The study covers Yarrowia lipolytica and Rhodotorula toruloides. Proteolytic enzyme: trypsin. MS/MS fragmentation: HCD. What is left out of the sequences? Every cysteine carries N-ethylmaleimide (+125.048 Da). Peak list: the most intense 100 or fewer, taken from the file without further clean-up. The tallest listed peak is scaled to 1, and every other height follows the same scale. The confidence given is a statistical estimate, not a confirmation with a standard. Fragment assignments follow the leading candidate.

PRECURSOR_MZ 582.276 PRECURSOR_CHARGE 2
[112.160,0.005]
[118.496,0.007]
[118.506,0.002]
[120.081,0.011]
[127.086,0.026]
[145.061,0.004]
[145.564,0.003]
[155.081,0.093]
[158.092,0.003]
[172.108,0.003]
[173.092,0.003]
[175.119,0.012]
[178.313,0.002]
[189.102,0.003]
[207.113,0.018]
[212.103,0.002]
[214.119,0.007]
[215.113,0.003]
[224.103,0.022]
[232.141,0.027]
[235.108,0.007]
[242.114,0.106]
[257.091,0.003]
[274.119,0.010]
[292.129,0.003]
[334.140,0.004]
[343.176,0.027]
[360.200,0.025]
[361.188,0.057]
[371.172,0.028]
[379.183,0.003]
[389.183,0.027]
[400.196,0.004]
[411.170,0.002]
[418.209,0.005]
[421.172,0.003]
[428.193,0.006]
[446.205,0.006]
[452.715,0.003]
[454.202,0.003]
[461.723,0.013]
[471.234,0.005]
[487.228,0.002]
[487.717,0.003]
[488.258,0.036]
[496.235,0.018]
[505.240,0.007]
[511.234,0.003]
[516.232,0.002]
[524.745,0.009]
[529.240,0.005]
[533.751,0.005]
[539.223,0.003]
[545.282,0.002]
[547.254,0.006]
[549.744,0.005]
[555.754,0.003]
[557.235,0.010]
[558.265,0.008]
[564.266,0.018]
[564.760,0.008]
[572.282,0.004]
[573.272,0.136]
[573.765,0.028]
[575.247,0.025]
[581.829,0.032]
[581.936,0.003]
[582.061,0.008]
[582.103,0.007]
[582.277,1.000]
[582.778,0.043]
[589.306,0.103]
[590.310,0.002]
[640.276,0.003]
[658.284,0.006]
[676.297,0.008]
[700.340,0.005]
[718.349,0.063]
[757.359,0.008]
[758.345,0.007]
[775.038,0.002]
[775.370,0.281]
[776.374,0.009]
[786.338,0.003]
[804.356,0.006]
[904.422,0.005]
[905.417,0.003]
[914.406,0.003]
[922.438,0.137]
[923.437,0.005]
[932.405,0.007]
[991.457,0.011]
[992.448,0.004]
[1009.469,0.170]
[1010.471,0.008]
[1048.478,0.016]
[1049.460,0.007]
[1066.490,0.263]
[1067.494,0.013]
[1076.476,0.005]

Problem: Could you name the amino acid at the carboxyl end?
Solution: Arginine, written R.

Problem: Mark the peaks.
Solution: 175.12 [y1 +R], 232.14 [y2 +G], 360.20 [y3 +Q], 488.26 [y4 +Q], 589.31 [y5 +T], 718.35 [y6 +E], 775.37 [y7 +G], 922.44 [y8 +F], 461.72 [y8++], 1009.47 [y9 +S], 505.24 [y9++], 1066.49 [y10 +G], 533.75 [y10++], 155.08 [b2 +PG], 242.11 [b3 +S], 389.18 [b4 +F], 446.21 [b5 +G], 575.25 [b6 +E], 676.30 [b7 +T], 804.36 [b8 +Q], 932.41 [b9 +Q], 158.09 [y1-NH3], 215.11 [y2-NH3], 343.18 [y3-NH3], 471.23 [y4-NH3], 572.28 [y5-NH3], 700.34 [y6-H2O], 757.36 [y7-H2O], 758.35 [y7-NH3], 379.18 [y7-H2O++], 904.42 [y8-H2O], 452.72 [y8-H2O++], 991.46 [y9-H2O], 992.45 [y9-NH3], 496.24 [y9-H2O++], 1048.48 [y10-H2O], 1049.46 [y10-NH3], 524.75 [y10-H2O++], 224.10 [b3-H2O], 371.17 [b4-H2O], 428.19 [b5-H2O], 557.24 [b6-H2O], 658.28 [b7-H2O], 786.34 [b8-H2O], 914.41 [b9-H2O], 127.09 [a2], 214.12 [a3], 361.19 [a4], 418.21 [a5], 547.25 [a6], 573.27 [precursor-H2O++], 573.77 [precursor-NH3++], 582.28 [precursor++], 145.06 [internal-GS], 207.11 [internal-SF-CO], 235.11 [internal-SF], 274.12 [internal-GSF-H2O], 292.13 [internal-GSF], 334.14 [internal-FGE], 421.17 [internal-SFGE], 120.08 [immonium F], 582.78 [precursor++ M+1], 590.31 [y5 M+1], 776.37 [y7 M+1], 923.44 [y8 M+1], 1010.47 [y9 M+1], 1067.49 [y10 M+1]

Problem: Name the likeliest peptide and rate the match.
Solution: PGSFGETQQGR
ID confidence: confident, 99%

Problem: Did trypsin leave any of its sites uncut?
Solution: Zero missed sites.

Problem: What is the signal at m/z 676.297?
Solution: The m/z 676.297 peak is b7, meaning the first 7 residues (PGSFGET), charge 1+.

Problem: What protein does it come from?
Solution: NAD dependent oxidoreductase (Rt10032_c08g3437, A0A511KGB8, Rhodotorula toruloides), residues 2 to 12 (not unique: other genes encoding it, 2).